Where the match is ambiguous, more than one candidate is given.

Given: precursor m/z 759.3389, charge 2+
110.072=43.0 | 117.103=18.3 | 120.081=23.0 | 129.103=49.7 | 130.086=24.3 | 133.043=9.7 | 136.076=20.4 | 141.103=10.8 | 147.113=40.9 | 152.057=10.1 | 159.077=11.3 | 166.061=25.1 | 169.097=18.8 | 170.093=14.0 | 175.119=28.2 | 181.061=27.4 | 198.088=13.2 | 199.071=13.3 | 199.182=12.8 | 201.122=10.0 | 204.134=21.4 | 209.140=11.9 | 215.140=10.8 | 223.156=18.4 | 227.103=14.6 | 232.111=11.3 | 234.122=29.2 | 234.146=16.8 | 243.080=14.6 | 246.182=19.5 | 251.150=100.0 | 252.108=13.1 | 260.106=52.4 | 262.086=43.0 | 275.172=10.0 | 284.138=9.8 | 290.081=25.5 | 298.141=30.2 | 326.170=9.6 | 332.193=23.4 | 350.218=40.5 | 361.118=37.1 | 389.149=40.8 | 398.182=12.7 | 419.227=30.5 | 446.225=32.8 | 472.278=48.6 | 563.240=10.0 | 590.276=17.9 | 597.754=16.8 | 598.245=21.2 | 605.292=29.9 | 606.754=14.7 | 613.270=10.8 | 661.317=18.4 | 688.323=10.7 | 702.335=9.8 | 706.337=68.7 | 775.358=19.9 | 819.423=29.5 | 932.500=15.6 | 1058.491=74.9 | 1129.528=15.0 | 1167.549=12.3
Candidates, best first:
* VC(cam)EAPWNAGSPDSK [near certain, 99%]
Molecular formula: C64H96N18O23S
Mass error: +1.1 ppm
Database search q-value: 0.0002
Order not fixed by the main ion series: V1-C2, P5-W6, G9-S10, P11-D12
What each peak is:
110.072=43.0 <?> | 117.103=18.3 <?> | 120.081=23.0 <?> | 129.103=49.7 <y1-H2O> | 130.086=24.3 <y1-NH3> | 133.043=9.7 <imm C(cam)> | 136.076=20.4 <?> | 141.103=10.8 <?> | 147.113=40.9 <y1> | 152.057=10.1 <?> | 159.077=11.3 <?> | 166.061=25.1 <?> | 169.097=18.8 <?> | 170.093=14.0 <?> | 175.119=28.2 <?> | 181.061=27.4 <?> | 198.088=13.2 <?> | 199.071=13.3 <?> | 199.182=12.8 <?> | 201.122=10.0 <?> | 204.134=21.4 <?> | 209.140=11.9 <?> | 215.140=10.8 <?> | 223.156=18.4 <?> | 227.103=14.6 <?> | 232.111=11.3 <a2> | 234.122=29.2 <?> | 234.146=16.8 <y2> | 243.080=14.6 <?> | 246.182=19.5 <?> | 251.150=100.0 <?> | 252.108=13.1 <?> | 260.106=52.4 <b2> | 262.086=43.0 <?> | 275.172=10.0 <?> | 284.138=9.8 <?> | 290.081=25.5 <?> | 298.141=30.2 <int. EAP> | 326.170=9.6 <?> | 332.193=23.4 <?> | 350.218=40.5 <?> | 361.118=37.1 <int. C(cam)EA> | 389.149=40.8 <b3> | 398.182=12.7 <int. PWN> | 419.227=30.5 <?> | 446.225=32.8 <y4> | 472.278=48.6 <?> | 563.240=10.0 <?> | 590.276=17.9 <y6> | 597.754=16.8 <?> | 598.245=21.2 <?> | 605.292=29.9 <?> | 606.754=14.7 <?> | 613.270=10.8 <int. PWNAGS> | 661.317=18.4 <y7> | 688.323=10.7 <?> | 702.335=9.8 <?> | 706.337=68.7 <?> | 775.358=19.9 <y8> | 819.423=29.5 <?> | 932.500=15.6 <?> | 1058.491=74.9 <y10> | 1129.528=15.0 <y11> | 1167.549=12.3 <?>

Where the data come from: The study covers Caenorhabditis elegans and Homo sapiens. Proteolysis was carried out with trypsin. MS2 spectra: HCD, acquired on Q Exactive HF.